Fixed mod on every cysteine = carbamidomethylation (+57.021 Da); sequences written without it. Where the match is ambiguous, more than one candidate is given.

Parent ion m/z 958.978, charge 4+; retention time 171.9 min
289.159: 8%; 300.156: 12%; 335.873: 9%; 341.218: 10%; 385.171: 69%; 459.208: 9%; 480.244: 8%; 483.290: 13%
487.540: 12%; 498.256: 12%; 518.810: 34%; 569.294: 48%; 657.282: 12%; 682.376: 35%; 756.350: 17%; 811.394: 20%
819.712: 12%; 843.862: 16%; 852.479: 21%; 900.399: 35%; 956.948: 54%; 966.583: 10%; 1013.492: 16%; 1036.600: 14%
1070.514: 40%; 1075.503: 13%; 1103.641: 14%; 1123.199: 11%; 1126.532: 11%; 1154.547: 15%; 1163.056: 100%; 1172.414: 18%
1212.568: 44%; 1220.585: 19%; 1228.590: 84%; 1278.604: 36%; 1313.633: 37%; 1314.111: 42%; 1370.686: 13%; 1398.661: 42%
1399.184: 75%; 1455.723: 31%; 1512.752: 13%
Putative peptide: [Acetyl]-AEPTADIALIGLAVMGQNIILNMNDHGYVVCAHNR
Posterior probability: 0.90
Mods: acetylation on the N-terminus
Monoisotopic mass: 3831.8859 Da
Explained intensity: 68%
Bonds covered: 15 of 34
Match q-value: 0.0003
From protein: 6-phosphogluconate dehydrogenase, decarboxylating (NEMVEDRAFT_v1g230495, A7SLT6)
Protein's organism: Nematostella vectensis
Order taken from the database: A1-A8, G11-L12, A13-V14, G16-Q17, N22-D25, G27-V29, C31-H33, N34-R35
Annotation: 1163.056 (y20++) | 1228.590 (y21++) | 1399.184 (b27-H2O++) | 385.171 (internal PTAD) | 956.948 (y16++) | 569.294 (internal PTADIA) | 1212.568 (y10) | 1398.661 (y25++) | 1070.514 (y18++) | 1313.633 (y23++) | 900.399 (y15++) | 811.394 (b8) | 756.350 (y6) | 843.862 (y14++) | 1013.492 (y17++) | 1154.547 (y20-NH3++) | 1075.503 (y9) | 1370.686 (b26-H2O++) | 498.256 (internal PTADI) | 300.156 (internal ADI) | 657.282 (y5) | 341.218 (internal NII) | 289.159 (y2)

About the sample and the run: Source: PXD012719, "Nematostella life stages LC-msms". Taxon: Nematostella vectensis. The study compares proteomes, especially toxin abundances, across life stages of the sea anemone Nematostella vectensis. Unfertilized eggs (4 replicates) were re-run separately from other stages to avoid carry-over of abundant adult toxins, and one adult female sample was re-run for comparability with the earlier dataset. Proteins were digested with trypsin. Spectra were acquired by HCD fragmentation; the instrument was Q Exactive.